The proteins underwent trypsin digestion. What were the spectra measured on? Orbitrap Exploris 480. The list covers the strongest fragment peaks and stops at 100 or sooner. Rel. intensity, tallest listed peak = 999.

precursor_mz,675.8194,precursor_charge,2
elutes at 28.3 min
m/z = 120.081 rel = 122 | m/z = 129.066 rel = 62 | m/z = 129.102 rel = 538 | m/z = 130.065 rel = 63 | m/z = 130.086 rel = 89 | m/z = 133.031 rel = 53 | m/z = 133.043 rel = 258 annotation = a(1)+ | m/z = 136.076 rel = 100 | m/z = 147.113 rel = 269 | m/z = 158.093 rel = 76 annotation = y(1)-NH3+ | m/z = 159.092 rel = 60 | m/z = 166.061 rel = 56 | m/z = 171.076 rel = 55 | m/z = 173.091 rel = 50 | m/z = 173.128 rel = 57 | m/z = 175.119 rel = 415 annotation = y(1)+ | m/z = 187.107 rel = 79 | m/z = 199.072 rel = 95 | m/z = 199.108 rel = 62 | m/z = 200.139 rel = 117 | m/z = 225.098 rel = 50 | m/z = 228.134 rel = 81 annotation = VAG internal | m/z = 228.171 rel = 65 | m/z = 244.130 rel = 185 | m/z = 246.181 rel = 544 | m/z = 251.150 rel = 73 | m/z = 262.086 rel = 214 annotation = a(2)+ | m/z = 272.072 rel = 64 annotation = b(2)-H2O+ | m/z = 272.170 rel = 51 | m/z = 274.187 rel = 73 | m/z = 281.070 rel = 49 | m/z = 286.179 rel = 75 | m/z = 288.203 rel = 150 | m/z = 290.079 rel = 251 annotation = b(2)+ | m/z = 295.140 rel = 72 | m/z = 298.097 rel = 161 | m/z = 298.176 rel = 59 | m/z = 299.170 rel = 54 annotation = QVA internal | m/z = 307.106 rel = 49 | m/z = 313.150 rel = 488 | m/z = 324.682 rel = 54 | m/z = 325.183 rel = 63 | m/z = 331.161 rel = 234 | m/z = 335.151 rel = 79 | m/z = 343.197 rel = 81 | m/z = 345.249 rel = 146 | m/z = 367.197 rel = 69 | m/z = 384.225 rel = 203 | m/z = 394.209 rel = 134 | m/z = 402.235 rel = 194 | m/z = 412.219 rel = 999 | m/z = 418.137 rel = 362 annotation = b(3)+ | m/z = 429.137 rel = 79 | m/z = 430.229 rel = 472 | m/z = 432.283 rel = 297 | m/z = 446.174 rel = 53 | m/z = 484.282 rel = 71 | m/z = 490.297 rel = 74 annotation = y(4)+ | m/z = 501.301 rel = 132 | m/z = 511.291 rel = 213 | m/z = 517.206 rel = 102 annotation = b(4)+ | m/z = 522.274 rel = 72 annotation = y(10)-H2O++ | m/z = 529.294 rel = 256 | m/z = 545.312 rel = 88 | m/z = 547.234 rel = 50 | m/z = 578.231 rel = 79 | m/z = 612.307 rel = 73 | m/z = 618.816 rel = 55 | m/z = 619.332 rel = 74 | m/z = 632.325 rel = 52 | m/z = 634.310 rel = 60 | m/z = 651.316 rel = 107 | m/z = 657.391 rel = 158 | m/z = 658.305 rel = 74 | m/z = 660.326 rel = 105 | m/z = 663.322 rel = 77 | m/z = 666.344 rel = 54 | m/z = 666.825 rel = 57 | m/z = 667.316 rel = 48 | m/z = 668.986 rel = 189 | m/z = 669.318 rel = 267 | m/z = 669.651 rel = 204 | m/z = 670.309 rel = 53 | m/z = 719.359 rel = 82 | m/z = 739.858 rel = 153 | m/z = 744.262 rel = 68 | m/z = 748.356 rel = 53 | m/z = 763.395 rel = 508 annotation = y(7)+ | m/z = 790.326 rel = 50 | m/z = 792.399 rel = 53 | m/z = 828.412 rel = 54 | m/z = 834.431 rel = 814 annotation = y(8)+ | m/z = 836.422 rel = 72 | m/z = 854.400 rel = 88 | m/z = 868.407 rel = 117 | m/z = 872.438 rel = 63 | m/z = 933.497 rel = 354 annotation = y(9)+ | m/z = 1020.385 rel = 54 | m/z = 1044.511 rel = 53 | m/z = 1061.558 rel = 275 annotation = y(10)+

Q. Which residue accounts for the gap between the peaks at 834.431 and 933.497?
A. Spacing 99.066 -> valine (V), residue mass 99.068.

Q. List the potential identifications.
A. C(cam)EQVAGSELTTR [0.99]

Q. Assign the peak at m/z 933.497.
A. You are looking at y(9)+ at m/z 933.497, which corresponds to the last 9 residues (VAGSELTTR), charge 1+.